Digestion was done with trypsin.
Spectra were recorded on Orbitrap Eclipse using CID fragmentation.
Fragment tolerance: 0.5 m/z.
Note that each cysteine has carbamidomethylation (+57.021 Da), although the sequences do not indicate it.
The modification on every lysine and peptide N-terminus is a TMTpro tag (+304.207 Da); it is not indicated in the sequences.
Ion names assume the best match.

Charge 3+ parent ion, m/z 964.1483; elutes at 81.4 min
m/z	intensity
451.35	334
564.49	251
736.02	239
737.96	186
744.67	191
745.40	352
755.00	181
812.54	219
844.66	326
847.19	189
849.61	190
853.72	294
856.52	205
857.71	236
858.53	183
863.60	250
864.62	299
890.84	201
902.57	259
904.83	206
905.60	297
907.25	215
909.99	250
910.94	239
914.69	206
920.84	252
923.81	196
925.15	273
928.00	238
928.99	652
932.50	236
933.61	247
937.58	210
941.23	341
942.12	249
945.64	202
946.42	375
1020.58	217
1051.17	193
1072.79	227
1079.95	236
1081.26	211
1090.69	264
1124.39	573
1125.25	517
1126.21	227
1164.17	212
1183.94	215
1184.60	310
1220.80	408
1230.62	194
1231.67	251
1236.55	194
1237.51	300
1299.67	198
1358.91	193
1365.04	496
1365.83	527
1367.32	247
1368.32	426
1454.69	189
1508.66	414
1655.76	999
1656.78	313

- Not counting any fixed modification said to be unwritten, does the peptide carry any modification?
  None.

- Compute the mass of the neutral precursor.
  By the relation M = (m/z − 1.00728) × 3, M is 2889.423 Da.

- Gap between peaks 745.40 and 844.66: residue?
  Here the gap is 99.26, a match for valine (V) with its residue mass of 99.07.

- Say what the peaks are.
  451.35 y1+, 564.49 y2+, 812.54 y4+, 941.23 y5+, 1184.60 y7+, 1299.67 y8+, 745.40 b4+, 844.66 b5+, 1236.55 b8+, 1454.69 b10+, 1090.69 b16++, 1164.17 b17++, 1220.80 b18++, 942.12 y5+ M+1

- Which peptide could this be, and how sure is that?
  PEVDVMCTAFHDNEETFLK
Probability: 99%

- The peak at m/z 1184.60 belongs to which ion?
  m/z 1184.60: y7+, the last 7 residues (NEETFLK), charge 1+.